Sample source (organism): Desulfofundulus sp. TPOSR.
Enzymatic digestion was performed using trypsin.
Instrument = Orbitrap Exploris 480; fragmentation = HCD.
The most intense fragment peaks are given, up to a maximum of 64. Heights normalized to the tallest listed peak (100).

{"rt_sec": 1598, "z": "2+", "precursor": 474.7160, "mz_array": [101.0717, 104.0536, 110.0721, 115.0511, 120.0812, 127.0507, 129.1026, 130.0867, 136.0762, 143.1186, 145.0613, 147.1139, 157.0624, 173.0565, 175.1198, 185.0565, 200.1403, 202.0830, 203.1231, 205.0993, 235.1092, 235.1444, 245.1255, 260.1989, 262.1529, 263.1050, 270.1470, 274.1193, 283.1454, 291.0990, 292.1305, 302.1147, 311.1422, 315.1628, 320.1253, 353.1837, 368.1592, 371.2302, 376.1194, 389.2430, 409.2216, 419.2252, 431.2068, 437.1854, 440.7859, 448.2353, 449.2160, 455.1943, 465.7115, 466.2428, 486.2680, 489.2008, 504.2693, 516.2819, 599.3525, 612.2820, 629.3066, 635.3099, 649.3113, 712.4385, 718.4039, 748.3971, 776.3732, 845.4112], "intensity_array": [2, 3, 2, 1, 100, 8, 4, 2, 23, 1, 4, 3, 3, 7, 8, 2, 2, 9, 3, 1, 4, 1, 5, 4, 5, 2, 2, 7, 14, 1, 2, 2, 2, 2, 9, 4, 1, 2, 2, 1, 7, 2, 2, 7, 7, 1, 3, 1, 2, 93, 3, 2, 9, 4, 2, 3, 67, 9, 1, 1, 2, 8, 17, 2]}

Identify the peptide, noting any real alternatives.
GDFYGFSR
Estimated confidence: confident

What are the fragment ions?
120.0812 is imm F, 466.2428 is y4, 629.3066 is y5, 136.0762 is imm Y, 776.3732 is y6, 283.1454 is int(FY-CO), 320.1253 is b3, 175.1198 is y1, 409.2216 is y3, 173.0565 is b2, 245.1255 is y2-NH3, 262.1529 is y2, 235.1092 is int(FS), 145.0613 is a2, 449.2160 is y4-NH3, 612.2820 is y5-NH3, 465.7115 is precursor-H2O^2+, 311.1422 is int(FY), 292.1305 is a3, 302.1147 is b3-H2O, 263.1050 is int(DF), 205.0993 is int(GF), 448.2353 is y4-H2O, 455.1943 is int(YGFS), 368.1592 is int(FYG)
Another precursor seems to contribute: SNLMDELK (2+), giving 147.1139 is y1, 202.0830 is b2, 260.1989 is y2, 389.2430 is y3, 504.2693 is y4, 635.3099 is y5, 748.3971 is y6